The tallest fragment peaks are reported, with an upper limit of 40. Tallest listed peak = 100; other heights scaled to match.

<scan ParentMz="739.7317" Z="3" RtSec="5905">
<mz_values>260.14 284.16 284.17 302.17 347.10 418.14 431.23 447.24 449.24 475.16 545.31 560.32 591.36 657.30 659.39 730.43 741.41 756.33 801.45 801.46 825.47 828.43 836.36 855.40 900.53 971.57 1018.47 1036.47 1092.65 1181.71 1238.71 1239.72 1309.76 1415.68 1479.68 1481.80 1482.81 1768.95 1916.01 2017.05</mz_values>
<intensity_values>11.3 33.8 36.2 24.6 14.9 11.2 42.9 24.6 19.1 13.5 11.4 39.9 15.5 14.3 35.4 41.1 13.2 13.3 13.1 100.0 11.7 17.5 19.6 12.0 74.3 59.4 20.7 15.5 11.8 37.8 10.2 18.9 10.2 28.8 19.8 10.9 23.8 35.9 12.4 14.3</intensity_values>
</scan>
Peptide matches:
#1 SITFLC(+71.04)GDAGPLAVAAVLYHK - 0.99
Mods: propionamide on C6
Formula: C102H161N25O28S
Monoisotopic mass: 2216.1664 Da
Precursor error: +3.1 ppm
Explained intensity: 78%
Bonds covered: 16 of 20
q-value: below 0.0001
Protein match: Glutathione S-transferase LANCL1 (LANCL1, O43813)
Species: Homo sapiens
Identified fragments: 284.17 [y2], 447.24 [y3], 560.32 [y4], 659.39 [y5], 730.43 [y6], 801.46 [y7], 900.53 [y8], 971.57 [y9], 1181.71 [y11], 591.36 [y11++], 1238.71 [y12], 1309.76 [y13], 1481.80 [y15], 741.41 [y15++], 828.43 [y16++], 1768.95 [y17], 1916.01 [y18], 2017.05 [y19], 302.17 [b3], 449.24 [b4], 1036.47 [b10], 284.16 [b3-H2O], 431.23 [b4-H2O], 1018.47 [b10-H2O], 347.10 [C(+71.04)GD internal], 418.14 [C(+71.04)GDA internal]

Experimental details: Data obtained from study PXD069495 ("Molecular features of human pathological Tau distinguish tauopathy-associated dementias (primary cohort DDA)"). Species of origin: Homo sapiens. Sample conditions: material: cerebral cortex; clinical group: Alzheimer disease; extract: sarkosyl-insoluble fraction. Proteolytic enzyme: trypsin. Spectra were acquired on timsTOF Pro.